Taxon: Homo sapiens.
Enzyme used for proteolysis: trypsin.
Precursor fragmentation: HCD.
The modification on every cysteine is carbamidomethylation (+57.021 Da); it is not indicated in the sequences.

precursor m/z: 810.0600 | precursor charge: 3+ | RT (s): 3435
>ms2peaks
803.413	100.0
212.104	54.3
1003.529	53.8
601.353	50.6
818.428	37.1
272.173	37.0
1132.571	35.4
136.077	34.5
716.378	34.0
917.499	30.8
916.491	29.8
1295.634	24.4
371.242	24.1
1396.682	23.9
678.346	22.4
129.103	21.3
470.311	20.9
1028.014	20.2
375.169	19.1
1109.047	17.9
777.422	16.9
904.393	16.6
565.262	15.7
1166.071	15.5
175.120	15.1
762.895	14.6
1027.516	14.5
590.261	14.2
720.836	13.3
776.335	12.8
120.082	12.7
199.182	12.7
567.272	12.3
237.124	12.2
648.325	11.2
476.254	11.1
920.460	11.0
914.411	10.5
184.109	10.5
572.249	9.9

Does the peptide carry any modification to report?
No, nothing to report.

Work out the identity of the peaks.
175.120 -> y1 +R, 272.173 -> y2 +P, 371.242 -> y3 +V, 470.311 -> y4 +V, 601.353 -> y5 +M, 716.378 -> y6 +D, 803.413 -> y7 +S, 916.491 -> y8 +L, 1003.529 -> y9 +S, 1132.571 -> y10 +E, 1295.634 -> y11 +Y, 648.325 -> y11++, 1396.682 -> y12 +T, 762.895 -> y13++ +K, 1027.516 -> y17++, 1109.047 -> y18++ +Y, 1166.071 -> y19++ +N, 212.104 -> b2 +PN, 375.169 -> b3 +Y, 590.261 -> b5 +SQ, 776.335 -> b6 +W, 904.393 -> b7 +Q, 567.272 -> b9++ +KT, 914.411 -> b15++, 572.249 -> b5-H2O, 184.109 -> a2, 136.077 -> Y immonium, 917.499 -> y8 M+1, 1028.014 -> y17++ M+1

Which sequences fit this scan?
PNYSQWQKTYESLSDMVVPR, 99%

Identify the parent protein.
V-type proton ATPase subunit C 2 (ATP6V1C2, Q8NEY4), residues 191 to 210.

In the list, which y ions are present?
y1, y2, y3, y4, y5, y6, y7, y8, y9, y10, y11, y12, y13, y17, y18 and y19.